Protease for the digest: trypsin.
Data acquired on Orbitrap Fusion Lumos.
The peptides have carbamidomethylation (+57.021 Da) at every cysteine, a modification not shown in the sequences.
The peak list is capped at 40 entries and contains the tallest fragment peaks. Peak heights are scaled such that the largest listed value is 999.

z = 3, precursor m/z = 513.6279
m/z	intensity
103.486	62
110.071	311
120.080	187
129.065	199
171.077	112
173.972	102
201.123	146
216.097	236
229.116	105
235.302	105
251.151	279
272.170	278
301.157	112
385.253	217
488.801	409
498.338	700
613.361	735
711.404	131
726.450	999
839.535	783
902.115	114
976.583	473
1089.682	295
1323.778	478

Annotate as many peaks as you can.
110.071 -> immonium H | 120.080 -> immonium F | 201.123 -> internal LD-28 | 216.097 -> b2 | 229.116 -> internal LD | 251.151 -> internal LH | 272.170 -> y2 | 385.253 -> y3 | 488.801 -> y8^2 | 498.338 -> y4 | 613.361 -> y5 | 726.450 -> y6 | 839.535 -> y7 | 976.583 -> y8 | 1089.682 -> y9 | 1323.778 -> y11

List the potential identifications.
TNSFLHILDILPR
Chance of being right: 0.99
Other possibilities: none in contention

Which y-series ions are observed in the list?
y2, y3, y4, y5, y6, y7, y8, y9 and y11.

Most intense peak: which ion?
The annotation at m/z 726.450 is y6, which stands for the last 6 residues (LDILPR), charge 1+.

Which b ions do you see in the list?
b2.